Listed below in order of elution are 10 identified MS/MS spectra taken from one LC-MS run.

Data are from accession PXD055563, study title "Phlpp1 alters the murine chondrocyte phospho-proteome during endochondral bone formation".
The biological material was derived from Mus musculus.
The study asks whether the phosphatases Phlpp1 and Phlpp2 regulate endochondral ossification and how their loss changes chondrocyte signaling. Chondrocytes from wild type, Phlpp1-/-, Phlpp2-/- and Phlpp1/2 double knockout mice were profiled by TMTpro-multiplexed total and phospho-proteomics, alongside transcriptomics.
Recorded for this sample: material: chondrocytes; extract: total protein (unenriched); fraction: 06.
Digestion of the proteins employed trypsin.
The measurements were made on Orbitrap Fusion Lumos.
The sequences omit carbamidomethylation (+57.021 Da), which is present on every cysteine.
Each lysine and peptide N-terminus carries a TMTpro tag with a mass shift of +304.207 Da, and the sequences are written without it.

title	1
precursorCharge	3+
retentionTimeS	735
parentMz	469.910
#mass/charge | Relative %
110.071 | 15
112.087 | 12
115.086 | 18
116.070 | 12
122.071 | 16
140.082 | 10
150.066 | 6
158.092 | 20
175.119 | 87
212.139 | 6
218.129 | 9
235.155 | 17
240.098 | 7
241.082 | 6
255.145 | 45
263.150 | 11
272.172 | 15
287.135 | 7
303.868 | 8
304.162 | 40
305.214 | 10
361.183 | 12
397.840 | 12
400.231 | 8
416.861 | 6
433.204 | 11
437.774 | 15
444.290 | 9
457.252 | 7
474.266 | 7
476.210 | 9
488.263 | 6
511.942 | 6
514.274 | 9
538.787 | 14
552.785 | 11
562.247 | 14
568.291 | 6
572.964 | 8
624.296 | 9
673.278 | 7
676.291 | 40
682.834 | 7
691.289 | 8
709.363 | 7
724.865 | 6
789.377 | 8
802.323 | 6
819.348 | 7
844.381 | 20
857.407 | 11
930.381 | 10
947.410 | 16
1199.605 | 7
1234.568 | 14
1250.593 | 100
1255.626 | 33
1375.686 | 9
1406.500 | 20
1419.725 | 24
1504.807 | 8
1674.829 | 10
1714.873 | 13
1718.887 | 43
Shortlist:
#1 RQQEEEER [very strong]
Assignments: y1 +R = 175.119, y2 +E = 304.162, y3 +E = 433.204, y4 +E = 562.247, y5 +E = 691.289, y6 +Q = 819.348, y7 +Q = 947.410, b5^2+ = 488.263, b6^2+ +E = 552.785, y1-NH3 = 158.092, y2-NH3 = 287.135, y5-H2O = 673.278, y6-NH3 = 802.323, y7-NH3 = 930.381, imm(R-NH3) = 112.087, cleaved tag = 305.214

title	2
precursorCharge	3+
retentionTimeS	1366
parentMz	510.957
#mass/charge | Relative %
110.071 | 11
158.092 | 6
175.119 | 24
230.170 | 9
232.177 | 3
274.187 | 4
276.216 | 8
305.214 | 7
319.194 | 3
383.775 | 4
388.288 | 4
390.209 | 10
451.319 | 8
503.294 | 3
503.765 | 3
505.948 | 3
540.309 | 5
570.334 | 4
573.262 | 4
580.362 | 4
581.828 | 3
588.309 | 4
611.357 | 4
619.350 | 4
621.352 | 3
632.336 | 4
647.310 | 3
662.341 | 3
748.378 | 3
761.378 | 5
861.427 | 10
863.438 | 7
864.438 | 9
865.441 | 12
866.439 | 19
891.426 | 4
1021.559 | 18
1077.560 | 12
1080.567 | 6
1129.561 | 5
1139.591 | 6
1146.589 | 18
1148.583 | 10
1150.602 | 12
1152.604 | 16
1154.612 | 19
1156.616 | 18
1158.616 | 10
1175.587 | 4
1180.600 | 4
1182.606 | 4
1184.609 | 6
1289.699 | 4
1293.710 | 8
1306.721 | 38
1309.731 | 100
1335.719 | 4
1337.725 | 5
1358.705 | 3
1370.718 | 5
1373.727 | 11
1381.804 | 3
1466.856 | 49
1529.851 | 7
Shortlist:
#1 M(+15.99)KQEGSAR [strong]
Assignments: y1 +R = 175.119, y4 +GSA = 390.209, y6 +QE = 647.310, y7^2+ +K = 540.309, y1-NH3 = 158.092, cleaved tag = 305.214

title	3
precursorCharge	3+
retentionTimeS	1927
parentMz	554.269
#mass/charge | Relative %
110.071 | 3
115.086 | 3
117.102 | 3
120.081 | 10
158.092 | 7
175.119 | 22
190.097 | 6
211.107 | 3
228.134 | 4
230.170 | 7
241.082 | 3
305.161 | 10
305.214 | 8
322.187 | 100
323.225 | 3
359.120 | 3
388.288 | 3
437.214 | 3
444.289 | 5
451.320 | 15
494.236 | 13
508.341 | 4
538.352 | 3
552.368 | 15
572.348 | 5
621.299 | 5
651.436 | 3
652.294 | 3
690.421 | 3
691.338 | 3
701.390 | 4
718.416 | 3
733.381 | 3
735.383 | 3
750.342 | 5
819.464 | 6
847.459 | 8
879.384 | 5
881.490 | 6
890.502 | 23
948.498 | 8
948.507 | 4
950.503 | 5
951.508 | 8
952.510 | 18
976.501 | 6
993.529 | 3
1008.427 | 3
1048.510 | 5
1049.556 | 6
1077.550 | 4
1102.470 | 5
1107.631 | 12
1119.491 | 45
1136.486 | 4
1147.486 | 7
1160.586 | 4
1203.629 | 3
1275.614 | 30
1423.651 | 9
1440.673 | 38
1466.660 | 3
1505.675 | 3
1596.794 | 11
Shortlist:
#1 RQEEETM(+15.99)DFR [very strong]
Assignments: y1 +R = 175.119, y2 +F = 322.187, y3 +D = 437.214, b3 +RQE = 718.416, b4 +E = 847.459, b5 +E = 976.501, b6 +T = 1077.550, y1-NH3 = 158.092, y2-NH3 = 305.161, y5-CH4SO = 621.299, y6-CH4SO = 750.342, y7-CH4SO = 879.384, y8-CH4SO = 1008.427, y9-CH4SO = 1136.486, b2-NH3 = 572.348, b3-NH3 = 701.390, b7-CH4SO = 1160.586, b8-CH4SO = 1275.614, a3 = 690.421, a4 = 819.464, a5 = 948.507, a6 = 1049.556, imm(F) = 120.081, cleaved tag = 305.214

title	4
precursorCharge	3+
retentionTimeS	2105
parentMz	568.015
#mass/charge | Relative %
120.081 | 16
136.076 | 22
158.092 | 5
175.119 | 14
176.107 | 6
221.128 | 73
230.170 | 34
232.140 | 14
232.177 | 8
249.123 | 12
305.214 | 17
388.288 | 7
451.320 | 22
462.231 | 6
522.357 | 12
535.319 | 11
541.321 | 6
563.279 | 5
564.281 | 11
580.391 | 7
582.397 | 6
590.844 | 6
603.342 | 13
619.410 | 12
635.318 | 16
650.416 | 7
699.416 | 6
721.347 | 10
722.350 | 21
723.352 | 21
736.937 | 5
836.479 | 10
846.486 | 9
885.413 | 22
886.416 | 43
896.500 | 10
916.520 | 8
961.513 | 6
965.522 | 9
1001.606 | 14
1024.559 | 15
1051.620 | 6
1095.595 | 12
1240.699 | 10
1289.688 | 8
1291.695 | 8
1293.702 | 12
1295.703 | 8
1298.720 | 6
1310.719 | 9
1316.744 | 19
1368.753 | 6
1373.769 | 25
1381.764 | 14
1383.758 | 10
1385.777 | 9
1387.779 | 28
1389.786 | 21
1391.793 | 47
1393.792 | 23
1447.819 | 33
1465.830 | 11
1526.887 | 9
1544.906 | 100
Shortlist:
#1 KEGEQAK [strong]
Assignments: y1 +K = 451.320, y2 +A = 522.357, y3 +Q = 650.416, y5 +GE = 836.479, y6 +E = 965.522, b5^2+ = 590.844, cleaved tag = 305.214

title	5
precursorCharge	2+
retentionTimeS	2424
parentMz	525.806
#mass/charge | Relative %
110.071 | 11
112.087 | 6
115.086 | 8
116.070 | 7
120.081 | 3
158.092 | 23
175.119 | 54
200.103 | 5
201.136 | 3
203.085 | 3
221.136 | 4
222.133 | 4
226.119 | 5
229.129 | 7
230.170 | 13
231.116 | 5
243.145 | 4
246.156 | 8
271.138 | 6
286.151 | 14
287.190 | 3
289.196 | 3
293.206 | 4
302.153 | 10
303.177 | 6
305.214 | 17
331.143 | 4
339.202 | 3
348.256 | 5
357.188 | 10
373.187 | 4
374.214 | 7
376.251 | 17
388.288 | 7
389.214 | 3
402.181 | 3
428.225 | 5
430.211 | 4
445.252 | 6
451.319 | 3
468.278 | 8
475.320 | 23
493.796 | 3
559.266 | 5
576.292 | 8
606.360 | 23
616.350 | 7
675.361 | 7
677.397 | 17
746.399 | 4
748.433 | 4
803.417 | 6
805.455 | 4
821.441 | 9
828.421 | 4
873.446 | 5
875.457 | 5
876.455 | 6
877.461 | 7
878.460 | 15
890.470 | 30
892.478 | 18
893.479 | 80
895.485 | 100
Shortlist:
#1 AVMAAGAR [very strong]
Assignments: y1 +R = 175.119, y2 +A = 246.156, y3 +G = 303.177, y4 +A = 374.214, y5 +A = 445.252, y6 +M = 576.292, y7 +V = 675.361, b1 +A = 376.251, b2 +V = 475.320, b3 +M = 606.360, b4 +A = 677.397, b5 +A = 748.433, b6 +G = 805.455, y1-NH3 = 158.092, y2-NH3 = 229.129, y3-NH3 = 286.151, y4-NH3 = 357.188, y5-NH3 = 428.225, y6-NH3 = 559.266, a1 = 348.256, int(AAG) = 200.103, int(AAGA) = 271.138, int(VMA) = 302.153, int(MAAG) = 331.143, imm(R-NH3) = 112.087, cleaved tag = 305.214

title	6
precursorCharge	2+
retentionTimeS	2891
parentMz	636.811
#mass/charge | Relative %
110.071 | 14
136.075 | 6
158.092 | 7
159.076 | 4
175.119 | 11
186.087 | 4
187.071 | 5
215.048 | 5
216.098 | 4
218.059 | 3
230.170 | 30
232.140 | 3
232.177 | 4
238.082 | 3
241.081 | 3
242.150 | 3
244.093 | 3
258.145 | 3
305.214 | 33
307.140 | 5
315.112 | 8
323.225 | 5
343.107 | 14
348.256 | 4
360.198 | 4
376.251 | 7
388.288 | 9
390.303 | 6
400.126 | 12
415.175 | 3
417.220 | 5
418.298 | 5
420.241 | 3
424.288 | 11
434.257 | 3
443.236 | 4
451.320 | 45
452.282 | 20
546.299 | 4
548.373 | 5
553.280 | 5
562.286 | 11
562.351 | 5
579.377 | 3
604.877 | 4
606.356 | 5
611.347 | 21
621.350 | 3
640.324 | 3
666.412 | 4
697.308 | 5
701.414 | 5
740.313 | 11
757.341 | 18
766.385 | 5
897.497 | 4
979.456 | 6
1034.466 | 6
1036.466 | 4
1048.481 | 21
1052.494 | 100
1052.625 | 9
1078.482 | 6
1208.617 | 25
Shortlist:
#1 FPGCM(+15.99)QGR [strong]
Assignments: y1 +R = 175.119, y2 +G = 232.140, y3 +Q = 360.198, b1 +F = 452.282, b3 +PG = 606.356, b4 +C = 766.385, y1-NH3 = 158.092, y4-CH4SO = 443.236, y7-CH4SO = 757.341, a1 = 424.288, cleaved tag = 305.214

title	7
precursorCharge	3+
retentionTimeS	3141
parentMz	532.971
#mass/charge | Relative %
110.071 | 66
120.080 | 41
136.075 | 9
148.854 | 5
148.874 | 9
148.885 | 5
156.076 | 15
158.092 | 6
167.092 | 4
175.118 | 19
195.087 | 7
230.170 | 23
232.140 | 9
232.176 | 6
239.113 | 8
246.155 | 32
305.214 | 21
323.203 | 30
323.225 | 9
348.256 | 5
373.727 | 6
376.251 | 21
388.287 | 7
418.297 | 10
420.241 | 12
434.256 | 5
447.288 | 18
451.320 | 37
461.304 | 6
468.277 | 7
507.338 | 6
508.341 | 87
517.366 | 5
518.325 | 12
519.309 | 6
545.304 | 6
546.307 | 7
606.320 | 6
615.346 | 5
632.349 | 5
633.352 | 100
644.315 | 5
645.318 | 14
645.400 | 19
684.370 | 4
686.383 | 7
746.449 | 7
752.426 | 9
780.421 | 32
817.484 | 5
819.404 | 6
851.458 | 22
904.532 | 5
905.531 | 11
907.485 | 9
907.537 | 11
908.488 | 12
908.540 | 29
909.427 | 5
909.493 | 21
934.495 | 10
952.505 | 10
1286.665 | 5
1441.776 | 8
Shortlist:
#1 AAADFATHGK [very strong]
Assignments: y1 +K = 451.320, y2 +G = 508.341, y3 +H = 645.400, y3^2+ = 323.203, y4 +T = 746.449, y4^2+ = 373.727, y5 +A = 817.484, b1 +A = 376.251, b2 +A = 447.288, b3 +A = 518.325, b4 +D = 633.352, b5 +F = 780.421, b6 +A = 851.458, b7 +T = 952.505, b4-H2O = 615.346, b7-H2O = 934.495, a1 = 348.256, a5 = 752.426, int(HG-CO) = 167.092, int(HG) = 195.087, int(TH) = 239.113, imm(H) = 110.071, imm(F) = 120.080, cleaved tag = 305.214

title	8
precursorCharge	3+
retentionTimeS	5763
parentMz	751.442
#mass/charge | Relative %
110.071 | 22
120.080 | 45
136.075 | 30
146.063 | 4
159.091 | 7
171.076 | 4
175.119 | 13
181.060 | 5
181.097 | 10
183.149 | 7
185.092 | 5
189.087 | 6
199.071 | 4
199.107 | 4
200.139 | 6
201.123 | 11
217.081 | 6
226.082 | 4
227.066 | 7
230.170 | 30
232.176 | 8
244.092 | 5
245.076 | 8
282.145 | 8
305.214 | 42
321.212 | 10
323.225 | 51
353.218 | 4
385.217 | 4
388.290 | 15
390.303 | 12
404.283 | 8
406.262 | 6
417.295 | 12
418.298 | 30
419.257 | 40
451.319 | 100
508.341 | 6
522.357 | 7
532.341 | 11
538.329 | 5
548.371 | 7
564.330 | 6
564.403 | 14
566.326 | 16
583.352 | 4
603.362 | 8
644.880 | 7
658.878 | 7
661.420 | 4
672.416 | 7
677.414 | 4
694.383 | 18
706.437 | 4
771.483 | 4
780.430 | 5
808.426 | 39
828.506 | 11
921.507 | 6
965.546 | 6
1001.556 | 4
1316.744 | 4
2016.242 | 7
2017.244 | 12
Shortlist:
#1 SREVLELGQVLDTGK [strong]
Assignments: y1 +K = 451.319, y2 +G = 508.341, y5^2+ +LDT = 419.257, b9 = 1316.744, b9^2+ = 658.878, b6-NH3 = 1001.556, cleaved tag = 305.214

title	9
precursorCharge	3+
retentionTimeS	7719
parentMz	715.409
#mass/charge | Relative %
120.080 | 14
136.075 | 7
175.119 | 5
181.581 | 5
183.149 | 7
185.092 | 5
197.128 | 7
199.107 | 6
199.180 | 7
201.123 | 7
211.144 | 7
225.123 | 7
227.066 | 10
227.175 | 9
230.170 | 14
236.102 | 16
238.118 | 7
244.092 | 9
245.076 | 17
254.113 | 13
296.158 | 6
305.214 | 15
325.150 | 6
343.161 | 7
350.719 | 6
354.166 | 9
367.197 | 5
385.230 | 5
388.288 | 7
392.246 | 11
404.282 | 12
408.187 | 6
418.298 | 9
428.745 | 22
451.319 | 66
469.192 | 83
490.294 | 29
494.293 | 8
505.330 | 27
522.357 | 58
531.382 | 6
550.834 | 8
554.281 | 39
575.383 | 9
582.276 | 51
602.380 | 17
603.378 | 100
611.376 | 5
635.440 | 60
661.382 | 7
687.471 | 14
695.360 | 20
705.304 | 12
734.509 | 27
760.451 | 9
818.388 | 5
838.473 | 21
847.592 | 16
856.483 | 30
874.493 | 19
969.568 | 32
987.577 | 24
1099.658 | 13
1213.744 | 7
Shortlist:
#1 GQIPSSLLLLLPTGSTEN [strong]
Assignments: y7 = 705.304, y8 +L = 818.388, b2 +GQ = 490.294, b3 +I = 603.378, b6 +PSS = 874.493, b7 +L = 987.577, b9 +LL = 1213.744, y2-H2O = 244.092, y2-NH3 = 245.076, b6-H2O = 856.483, b7-H2O = 969.568, a3 = 575.383, int(PTGS) = 343.161, int(PSSLLL) = 611.376, cleaved tag = 305.214

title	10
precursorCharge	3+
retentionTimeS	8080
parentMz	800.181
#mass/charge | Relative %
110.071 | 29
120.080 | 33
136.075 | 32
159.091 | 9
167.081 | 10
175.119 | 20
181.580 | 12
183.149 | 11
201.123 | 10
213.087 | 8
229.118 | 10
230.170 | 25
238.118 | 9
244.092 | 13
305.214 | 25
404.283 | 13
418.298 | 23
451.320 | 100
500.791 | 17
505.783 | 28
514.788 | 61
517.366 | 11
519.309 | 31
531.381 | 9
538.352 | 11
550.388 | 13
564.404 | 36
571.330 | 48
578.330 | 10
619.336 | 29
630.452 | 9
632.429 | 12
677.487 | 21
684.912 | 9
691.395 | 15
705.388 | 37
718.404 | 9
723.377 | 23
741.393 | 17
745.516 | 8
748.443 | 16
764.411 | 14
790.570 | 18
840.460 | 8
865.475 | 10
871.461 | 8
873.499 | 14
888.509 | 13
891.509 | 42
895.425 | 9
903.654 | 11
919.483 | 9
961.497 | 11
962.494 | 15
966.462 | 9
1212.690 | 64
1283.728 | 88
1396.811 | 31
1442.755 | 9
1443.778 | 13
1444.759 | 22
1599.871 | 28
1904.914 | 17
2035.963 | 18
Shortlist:
#1 LTGDLSHLAAIVILLLK [very strong]
Assignments: y1 +K = 451.320, y2 +L = 564.404, y3 +L = 677.487, y4 +L = 790.570, y5 +I = 903.654, b1 +L = 418.298, b4 +TGD = 691.395, b6 +LS = 891.509, b7^2+ +H = 514.788, b8^2+ +L = 571.330, b9 +A = 1212.690, b10 +A = 1283.728, b11 +I = 1396.811, b12^2+ +V = 748.443, b6-H2O = 873.499, b7-H2O^2+ = 505.783, int(LS) = 201.123, int(DL) = 229.118, imm(H) = 110.071, cleaved tag = 305.214